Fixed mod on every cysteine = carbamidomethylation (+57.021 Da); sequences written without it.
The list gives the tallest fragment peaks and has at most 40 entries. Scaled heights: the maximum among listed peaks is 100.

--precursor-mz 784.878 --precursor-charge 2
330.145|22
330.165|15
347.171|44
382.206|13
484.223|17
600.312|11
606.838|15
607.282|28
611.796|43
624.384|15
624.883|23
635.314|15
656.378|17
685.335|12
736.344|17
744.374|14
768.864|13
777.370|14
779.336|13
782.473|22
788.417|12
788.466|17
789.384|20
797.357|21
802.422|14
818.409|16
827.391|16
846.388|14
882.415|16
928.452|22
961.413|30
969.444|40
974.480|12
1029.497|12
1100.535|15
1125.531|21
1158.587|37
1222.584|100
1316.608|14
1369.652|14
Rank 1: QAFPGVSFQTSM(+15.99)PR
ID confidence: 90%
PTMs: oxidation on M12
Elemental formula: C69H105N19O21S
Share of listed intensity explained: 48%
Order not shown by the fragments: Q1-A2, G5-V6, F8-Q9, T10-R14
Annotated peaks: y11 (1222.584), b3 (347.171), y11 2+ (611.796), y8 (969.444), y11-CH4SO (1158.587), y5 (607.282), b3-NH3 (330.145), y10 (1125.531), y7-CH4SO (818.409), y7 (882.415), y12 (1369.652), y12 2+ (685.335), b6 (600.312)

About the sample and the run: Taxon: Arabidopsis thaliana. Conditions of this sample: extract: IgG bead affinity purification, in-gel tryptic digest. The protein sample was treated with trypsin for digestion. The measurements were made on maXis.